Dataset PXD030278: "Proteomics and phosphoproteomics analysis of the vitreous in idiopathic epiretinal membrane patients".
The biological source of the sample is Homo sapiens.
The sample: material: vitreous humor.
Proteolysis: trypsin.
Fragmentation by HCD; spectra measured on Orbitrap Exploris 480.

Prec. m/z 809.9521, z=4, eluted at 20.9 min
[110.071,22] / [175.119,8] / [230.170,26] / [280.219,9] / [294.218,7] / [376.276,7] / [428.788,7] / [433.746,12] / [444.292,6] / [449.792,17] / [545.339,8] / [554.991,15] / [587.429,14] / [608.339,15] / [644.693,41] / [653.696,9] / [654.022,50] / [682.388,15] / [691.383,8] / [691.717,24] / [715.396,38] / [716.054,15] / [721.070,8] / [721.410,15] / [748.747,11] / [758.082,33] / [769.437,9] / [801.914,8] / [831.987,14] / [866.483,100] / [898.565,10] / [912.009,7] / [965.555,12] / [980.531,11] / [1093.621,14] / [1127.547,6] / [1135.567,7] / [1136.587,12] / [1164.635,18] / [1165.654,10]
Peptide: (+229.16)-K(+229.16)PVDEYK(+229.16)DC(+57.02)HLAQVPSHTVVAR
Posterior probability: 99%
Mods: a TMT 6/10/11-plex tag on the N-terminus, a TMT 6/10/11-plex tag on K1, a TMT 6/10/11-plex tag on K7 and carbamidomethylation on C9
Elemental formula: C135[13C]12H237N36[15N]3O40S
Monoisotopic mass: 3235.7744 Da
Bonds covered: 14 of 21
Source protein: Serotransferrin (TF, P02787)
Location: 252-273
Species: Homo sapiens
Observed mass: 3235.779 Da
Order taken from the database: P2-D4, E5-D8, V19-A21
Identified fragments:
m/z 110.07: imm. H
m/z 175.12: y1
m/z 230.17: whole tag
m/z 294.22: b1++
m/z 433.75: y8++
m/z 444.29: y4
m/z 449.79: b4++
m/z 545.34: y5
m/z 554.99: b8+++
m/z 587.43: b1
m/z 608.34: b9+++
m/z 654.02: b10+++
m/z 682.39: y6
m/z 691.72: b11+++
m/z 715.40: b12+++
m/z 758.08: b13+++
m/z 769.44: y7
m/z 831.99: b8++
m/z 866.48: y8
m/z 898.57: b4
m/z 912.01: b9++
m/z 965.56: y9
m/z 980.53: b10++
m/z 1093.62: y10
m/z 1164.64: y11